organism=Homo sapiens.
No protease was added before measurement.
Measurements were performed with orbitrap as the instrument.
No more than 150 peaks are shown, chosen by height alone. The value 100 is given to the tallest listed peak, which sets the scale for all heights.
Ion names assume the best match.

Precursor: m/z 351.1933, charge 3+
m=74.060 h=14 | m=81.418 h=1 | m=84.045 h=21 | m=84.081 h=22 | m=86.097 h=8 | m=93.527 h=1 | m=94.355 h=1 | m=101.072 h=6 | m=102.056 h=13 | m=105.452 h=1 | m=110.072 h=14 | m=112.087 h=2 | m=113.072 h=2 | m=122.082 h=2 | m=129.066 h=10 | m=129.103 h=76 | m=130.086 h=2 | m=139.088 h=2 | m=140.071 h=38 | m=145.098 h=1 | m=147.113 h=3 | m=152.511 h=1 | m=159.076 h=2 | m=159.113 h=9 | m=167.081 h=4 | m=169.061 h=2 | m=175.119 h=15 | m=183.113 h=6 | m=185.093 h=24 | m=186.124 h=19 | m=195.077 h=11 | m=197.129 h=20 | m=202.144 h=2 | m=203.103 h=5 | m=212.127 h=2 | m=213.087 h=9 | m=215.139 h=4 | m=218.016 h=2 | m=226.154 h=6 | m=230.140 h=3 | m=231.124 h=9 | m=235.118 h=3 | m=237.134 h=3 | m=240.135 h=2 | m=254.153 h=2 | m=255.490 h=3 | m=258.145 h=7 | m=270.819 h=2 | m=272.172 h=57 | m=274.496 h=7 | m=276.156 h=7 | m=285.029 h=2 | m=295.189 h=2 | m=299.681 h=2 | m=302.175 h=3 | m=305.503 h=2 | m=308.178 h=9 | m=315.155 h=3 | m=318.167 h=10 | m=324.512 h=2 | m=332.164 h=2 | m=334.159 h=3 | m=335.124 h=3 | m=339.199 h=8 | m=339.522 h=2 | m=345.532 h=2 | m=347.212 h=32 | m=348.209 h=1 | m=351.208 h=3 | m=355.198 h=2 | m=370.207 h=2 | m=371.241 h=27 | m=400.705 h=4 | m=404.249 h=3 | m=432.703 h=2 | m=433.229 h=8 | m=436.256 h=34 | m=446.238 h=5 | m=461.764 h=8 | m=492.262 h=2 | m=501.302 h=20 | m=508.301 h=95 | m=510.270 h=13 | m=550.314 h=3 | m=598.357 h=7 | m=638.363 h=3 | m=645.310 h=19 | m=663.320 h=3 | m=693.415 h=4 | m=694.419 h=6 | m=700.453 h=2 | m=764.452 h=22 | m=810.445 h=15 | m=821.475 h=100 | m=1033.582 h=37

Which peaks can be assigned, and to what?
175.12  y1
272.17  y2
371.24  y3
186.12  y3^2+
508.30  y4
693.42  y6
347.21  y6^2+
764.45  y7
255.49  y7^3+
821.48  y8
274.50  y8^3+
461.76  y9^2+
308.18  y9^3+
213.09  b2-18
663.32  b7-18
332.16  b7-18^2+
102.06  a1
203.10  a2
101.07  internal GA-28
129.07  internal GA
159.08  internal TG
197.13  internal VP
237.13  internal HV
74.06  imm. T
84.05  imm. E-18
84.08  imm. K-17
110.07  imm. H
112.09  imm. R-17

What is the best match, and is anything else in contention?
{"ETGAGKHVPR": "99%"}